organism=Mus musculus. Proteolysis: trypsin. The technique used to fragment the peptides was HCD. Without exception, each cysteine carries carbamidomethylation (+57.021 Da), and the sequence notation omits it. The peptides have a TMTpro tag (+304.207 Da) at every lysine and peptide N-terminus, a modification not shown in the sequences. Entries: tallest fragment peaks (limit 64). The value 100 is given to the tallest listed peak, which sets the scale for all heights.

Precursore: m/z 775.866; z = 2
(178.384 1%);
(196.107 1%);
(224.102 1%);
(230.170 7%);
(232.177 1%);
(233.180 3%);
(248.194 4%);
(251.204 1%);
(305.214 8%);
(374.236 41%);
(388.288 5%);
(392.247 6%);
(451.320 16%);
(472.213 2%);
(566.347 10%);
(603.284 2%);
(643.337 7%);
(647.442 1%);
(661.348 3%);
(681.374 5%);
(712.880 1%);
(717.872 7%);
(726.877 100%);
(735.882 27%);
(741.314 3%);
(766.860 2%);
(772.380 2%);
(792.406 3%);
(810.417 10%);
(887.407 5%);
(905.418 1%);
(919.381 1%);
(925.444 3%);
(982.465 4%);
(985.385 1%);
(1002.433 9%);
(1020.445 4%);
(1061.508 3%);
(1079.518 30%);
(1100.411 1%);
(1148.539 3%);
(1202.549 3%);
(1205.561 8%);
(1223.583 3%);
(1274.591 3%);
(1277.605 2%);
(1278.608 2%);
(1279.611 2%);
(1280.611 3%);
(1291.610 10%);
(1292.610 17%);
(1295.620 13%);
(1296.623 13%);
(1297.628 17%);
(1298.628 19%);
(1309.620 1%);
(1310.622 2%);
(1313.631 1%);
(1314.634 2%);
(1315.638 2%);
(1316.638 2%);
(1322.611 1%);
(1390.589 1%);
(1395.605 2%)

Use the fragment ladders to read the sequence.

The 2+ precursor ion, m/z 775.866, has neutral mass 1549.717 Da.

y series, reading in from the C-terminus, initial value water plus a proton (19.018):
y1 451.320: +432.302 = K(+304.21)
y2 566.347: +115.027 = D
y3 681.374: +115.027 = D
y4 810.417: +129.043 = E
y5 925.444: +115.027 = D
y6 982.465: +57.021 = G
y7 1079.518: +97.053 = P
Last y ion to MH+: 471.21 = S(+79.97) with the terminal +304.21

Take a proton (1.007) as the start and read the b series from the N-terminus:
b1 472.213: +471.206 = S(+79.97) with the terminal +304.21
b(n) 741.314: +269.101 = a gap (residues unknown)
b(n) 985.385: +244.071 = tentatively D + E, or M(+15.99) + P, order unknown
b(n) 1100.411: +115.026 = D
Remaining mass between the last b ion and MH+ - H2O: 432.30 = K(+304.21)

The spectrum matches S(ph)PGDEDDK, whose calculated mass is 1549.716 Da.

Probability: 99%
Annotation: {"305.214": "intact tag", "451.320": "y1", "472.213": "b1", "566.347": "y2", "643.337": "b4-98", "681.374": "y3", "726.877": "precursor-98^2", "741.314": "b4", "766.860": "precursor-18^2", "772.380": "b5-98", "792.406": "y4-18", "810.417": "y4", "887.407": "b6-98", "925.444": "y5", "982.465": "y6", "985.385": "b6", "1002.433": "b7-98", "1061.508": "y7-18", "1079.518": "y7", "1100.411": "b7"}